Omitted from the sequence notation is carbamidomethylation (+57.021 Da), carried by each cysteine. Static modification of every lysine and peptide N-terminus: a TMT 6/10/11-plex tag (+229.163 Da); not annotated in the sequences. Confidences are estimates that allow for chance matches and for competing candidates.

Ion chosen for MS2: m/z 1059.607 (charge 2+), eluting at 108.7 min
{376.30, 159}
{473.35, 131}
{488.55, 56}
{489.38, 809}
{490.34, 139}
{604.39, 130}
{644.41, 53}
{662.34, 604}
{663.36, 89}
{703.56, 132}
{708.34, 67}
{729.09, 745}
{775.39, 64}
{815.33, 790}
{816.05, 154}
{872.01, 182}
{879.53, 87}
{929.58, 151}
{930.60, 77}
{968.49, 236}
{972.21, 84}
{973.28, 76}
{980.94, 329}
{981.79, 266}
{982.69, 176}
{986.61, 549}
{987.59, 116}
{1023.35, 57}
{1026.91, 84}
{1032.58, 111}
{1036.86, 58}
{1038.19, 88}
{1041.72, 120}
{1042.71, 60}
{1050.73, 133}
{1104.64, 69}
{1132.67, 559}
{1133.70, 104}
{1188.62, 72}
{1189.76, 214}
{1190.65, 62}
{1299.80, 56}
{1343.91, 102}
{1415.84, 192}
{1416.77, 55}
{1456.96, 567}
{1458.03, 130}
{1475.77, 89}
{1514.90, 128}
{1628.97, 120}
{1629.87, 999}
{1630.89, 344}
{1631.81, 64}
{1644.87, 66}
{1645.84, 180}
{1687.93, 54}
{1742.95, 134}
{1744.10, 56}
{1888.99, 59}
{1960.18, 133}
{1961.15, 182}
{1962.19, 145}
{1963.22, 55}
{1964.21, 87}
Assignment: MEGDLKGPEVDIK (0.99)
Elemental formula: C85[13C]12H163N18[15N]3O28S | Calculated monoisotopic mass: 2117.2011 Da | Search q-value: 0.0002 | Protein match: Neuroblast differentiation-associated protein AHNAK (AHNAK, Q09666) | Precursor neutral mass: 2117.199 Da | Order not shown by the fragments: G3-D4, P8-E9
Peak labels:
* 376.30 = y1
* 489.38 = y2
* 604.39 = y3
* 644.41 = b4-H2O
* 662.34 = b4
* 663.36 = b4 M+1
* 703.56 = y4
* 708.34 = b9(2+)
* 729.09 = y9(2+)
* 775.39 = b5
* 815.33 = y11(2+) or b11(2+)
* 872.01 = b12(2+)
* 879.53 = y12(2+)
* 929.58 = y6
* 930.60 = y6 M+1
* 968.49 = y7-H2O
* 986.61 = y7
* 987.59 = y7 M+1
* 1050.73 = prec-H2O(2+)
* 1104.64 = a6
* 1132.67 = b6
* 1133.70 = b6 M+1
* 1189.76 = b7
* 1190.65 = b7 M+1
* 1343.91 = y8
* 1415.84 = b9
* 1416.77 = b9 M+1
* 1456.96 = y9
* 1458.03 = y9 M+1
* 1514.90 = b10
* 1628.97 = y11
* 1629.87 = b11
* 1630.89 = b11 M+1
* 1742.95 = b12
* 1744.10 = b12 M+1

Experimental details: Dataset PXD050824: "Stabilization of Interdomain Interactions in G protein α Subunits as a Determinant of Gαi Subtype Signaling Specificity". The analysed material came from Homo sapiens. Digestion of the proteins employed trypsin. Measured on Orbitrap Fusion (CID). Fragment m/z values are accurate only to about 0.5.